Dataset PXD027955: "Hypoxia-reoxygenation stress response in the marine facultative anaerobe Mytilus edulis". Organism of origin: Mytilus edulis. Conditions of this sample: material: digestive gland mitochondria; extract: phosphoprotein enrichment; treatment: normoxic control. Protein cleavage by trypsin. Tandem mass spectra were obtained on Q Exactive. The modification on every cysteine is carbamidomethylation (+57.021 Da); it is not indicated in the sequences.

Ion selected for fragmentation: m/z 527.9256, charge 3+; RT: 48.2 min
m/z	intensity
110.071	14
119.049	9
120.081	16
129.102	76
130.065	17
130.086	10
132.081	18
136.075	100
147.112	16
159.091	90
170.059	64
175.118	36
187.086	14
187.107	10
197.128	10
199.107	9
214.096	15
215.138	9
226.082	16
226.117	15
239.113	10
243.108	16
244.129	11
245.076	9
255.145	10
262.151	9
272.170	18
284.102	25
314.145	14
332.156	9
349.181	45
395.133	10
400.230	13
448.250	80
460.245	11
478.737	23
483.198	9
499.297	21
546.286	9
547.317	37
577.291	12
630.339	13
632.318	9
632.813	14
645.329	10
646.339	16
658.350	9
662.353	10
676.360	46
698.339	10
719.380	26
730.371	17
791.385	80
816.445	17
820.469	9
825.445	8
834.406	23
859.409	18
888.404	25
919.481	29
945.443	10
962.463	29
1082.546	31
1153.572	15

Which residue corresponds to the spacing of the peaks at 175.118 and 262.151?
The gap amounts to 87.033; the matching residue is serine (S) at residue mass 87.032.

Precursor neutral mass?
(m/z − 1.00728) × 3 = 1580.755 Da.

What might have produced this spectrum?
#1 WNQAYKDEVVSSR - very strong, 99%

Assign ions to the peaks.
175.12,y1
262.15,y2
349.18,y3
448.25,y4
547.32,y5
676.36,y6
919.48,y8
460.25,y8²⁺
1082.55,y9
1153.57,y10
577.29,y10²⁺
698.34,y12²⁺
791.39,b6
332.16,y3-NH3
658.35,y6-H2O
632.32,y11-H2O²⁺
632.81,y11-NH3²⁺
284.10,b2-NH3
483.20,b4-NH3
888.40,b7-H2O
187.11,VS internal
243.11,NQ internal
244.13,KD internal
245.08,DE internal
314.15,NQA internal
136.08,Y immonium
159.09,W immonium

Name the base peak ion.
Peak m/z 136.075 -> Y immonium: the immonium ion of tyrosine.

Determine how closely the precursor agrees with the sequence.
The computed m/z is 527.9267; the error is therefore -2.1 ppm.

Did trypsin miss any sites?
The enzyme failed to cut after K6, giving a count of 1.

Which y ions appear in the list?
y1, y2, y3, y4, y5, y6, y8, y9, y10 and y12.